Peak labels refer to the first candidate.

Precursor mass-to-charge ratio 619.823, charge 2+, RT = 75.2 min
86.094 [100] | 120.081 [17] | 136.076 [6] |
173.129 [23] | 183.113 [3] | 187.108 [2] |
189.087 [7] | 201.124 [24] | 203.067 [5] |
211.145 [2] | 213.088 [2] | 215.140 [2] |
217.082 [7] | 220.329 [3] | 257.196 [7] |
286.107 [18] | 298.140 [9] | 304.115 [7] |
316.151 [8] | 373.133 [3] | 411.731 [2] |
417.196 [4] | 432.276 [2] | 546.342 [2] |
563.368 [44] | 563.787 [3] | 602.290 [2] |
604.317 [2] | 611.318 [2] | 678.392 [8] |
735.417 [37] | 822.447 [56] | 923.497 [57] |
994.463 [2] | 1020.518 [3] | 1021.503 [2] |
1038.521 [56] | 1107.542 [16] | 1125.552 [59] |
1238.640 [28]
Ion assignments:
m/z 563.37: y4
m/z 678.39: y5
m/z 735.42: y6
m/z 822.45: y7
m/z 411.73: y7^2
m/z 923.50: y8
m/z 1038.52: y9
m/z 1125.55: y10
m/z 201.12: b2
m/z 316.15: b3
m/z 417.20: b4
m/z 1107.54: b10
m/z 546.34: y4-NH3
m/z 1020.52: y9-H2O
m/z 1021.50: y9-NH3
m/z 183.11: b2-H2O
m/z 298.14: b3-H2O
m/z 173.13: a2
m/z 1238.64: prec
m/z 189.09: internal TS
m/z 203.07: internal SD
m/z 217.08: internal DT
m/z 304.12: internal SDT
m/z 86.09: imm(L/I)
m/z 120.08: imm(F)
Putative peptide: ISDTSGDFRKL (confident)
Modified residues: none
Molecular formula: C53H87N15O19
Calculated monoisotopic mass: 1237.6303 Da
Bonds covered: 8 of 10

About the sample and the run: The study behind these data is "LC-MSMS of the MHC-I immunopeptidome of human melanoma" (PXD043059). The sample was taken from Homo sapiens. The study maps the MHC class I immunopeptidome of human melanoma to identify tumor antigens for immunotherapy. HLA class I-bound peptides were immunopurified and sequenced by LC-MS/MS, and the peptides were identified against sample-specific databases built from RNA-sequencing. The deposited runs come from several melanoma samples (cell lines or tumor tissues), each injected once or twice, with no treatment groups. Conditions of this sample: extract: MHC class I immunoprecipitated peptides. Prep note: protease digestion skipped. Instrument | orbitrap.